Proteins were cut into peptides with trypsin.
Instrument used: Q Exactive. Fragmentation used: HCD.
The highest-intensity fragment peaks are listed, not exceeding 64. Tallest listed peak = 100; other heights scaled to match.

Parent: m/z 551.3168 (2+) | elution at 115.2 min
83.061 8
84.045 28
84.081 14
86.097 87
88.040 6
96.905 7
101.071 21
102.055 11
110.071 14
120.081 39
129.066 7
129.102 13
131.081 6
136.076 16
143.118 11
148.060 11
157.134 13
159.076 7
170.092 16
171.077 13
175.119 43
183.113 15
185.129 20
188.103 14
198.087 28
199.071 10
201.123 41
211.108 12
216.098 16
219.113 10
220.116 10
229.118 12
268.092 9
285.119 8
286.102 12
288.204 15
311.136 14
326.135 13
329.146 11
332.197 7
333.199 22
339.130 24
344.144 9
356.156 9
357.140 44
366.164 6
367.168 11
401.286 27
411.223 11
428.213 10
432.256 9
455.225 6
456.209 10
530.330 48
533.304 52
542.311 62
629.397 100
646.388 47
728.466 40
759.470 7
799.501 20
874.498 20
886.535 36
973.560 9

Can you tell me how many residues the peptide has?
The peptide has 10 residues.

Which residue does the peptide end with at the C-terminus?
It is arginine (R).

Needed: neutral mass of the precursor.
Neutral mass: 1100.619 Da; formula: (m/z − 1.00728) × 2.

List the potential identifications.
QSSAVVELLR (confidence 99%)

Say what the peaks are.
629.40 -> y5, 86.10 -> imm L/I, 542.31 -> precursor-18^2, 530.33 -> y4, 357.14 -> b4-17, 175.12 -> y1, 728.47 -> y6, 886.54 -> y8, 198.09 -> b2-18, 84.05 -> imm E-18, 401.29 -> y3, 101.07 -> a1, 799.50 -> y7, 216.10 -> b2, 288.20 -> y2, 188.10 -> a2, 286.10 -> b3-17, 102.06 -> imm E, 456.21 -> b5-17, 199.07 -> b2-17, 973.56 -> y9, 356.16 -> b4-18, 285.12 -> b3-18, 159.08 -> internal-SA, 455.23 -> b5-18, 131.08 -> internal-SA-28
Probable co-eluting peptide: EVDIITASVR, charge 2, m/z 551.81; its peaks: 229.12 -> b2, 344.14 -> b3, 432.26 -> y4, 533.30 -> y5, 646.39 -> y6, 759.47 -> y7, 874.50 -> y8